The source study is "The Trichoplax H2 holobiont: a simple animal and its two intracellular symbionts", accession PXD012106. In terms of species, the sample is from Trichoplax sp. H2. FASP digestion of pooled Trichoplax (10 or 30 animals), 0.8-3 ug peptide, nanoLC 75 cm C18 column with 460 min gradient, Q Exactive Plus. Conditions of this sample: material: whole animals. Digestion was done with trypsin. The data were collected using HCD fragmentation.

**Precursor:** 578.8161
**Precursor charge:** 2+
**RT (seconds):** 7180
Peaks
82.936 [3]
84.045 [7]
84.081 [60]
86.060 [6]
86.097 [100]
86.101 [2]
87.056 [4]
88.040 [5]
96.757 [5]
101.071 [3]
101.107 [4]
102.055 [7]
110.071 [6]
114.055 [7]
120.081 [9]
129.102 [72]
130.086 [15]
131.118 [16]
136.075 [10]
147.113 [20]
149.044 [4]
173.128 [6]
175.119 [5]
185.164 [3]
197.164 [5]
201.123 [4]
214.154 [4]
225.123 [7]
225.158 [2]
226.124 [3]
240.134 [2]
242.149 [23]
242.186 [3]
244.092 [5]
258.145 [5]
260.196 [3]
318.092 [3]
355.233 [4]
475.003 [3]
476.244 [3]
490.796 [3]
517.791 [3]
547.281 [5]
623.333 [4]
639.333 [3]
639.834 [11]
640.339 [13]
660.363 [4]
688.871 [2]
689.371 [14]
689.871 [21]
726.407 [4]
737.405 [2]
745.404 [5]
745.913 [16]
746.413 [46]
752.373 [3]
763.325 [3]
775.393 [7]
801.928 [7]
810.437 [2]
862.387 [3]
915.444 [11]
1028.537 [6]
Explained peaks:
147.11 y1
623.33 y5
752.37 y6
915.44 y7
1028.54 y8
242.19 b2
129.10 y1-18
130.09 y1-17
258.15 y2-18
225.16 b2-17
101.11 a1
84.05 Imm-E-18
84.08 Imm-K-17
86.10 Imm-L/I
102.06 Imm-E
120.08 Imm-F
136.08 Imm-Y
Best candidate: KLYESFLEK (high, 99%)
Modified residues: none
Molecular formula: C55H85N11O16
Monoisotopic mass: 1155.6176 Da
Precursor error: +0.1 ppm
Bonds covered: 5 of 8
Protein: cAMP-dependent protein kinase regulatory subunit (TRIADDRAFT_37279, B3RMG4)
Residues: 245-253
Stretches of unproven order: S5-E8
Probably co-isolated: FKNEDEVVDIANNTK, 3+, precursor 579.29. Ions: y4 476.24, y5 547.28, y6 660.36, b6 763.33, y7 775.39, b7 862.39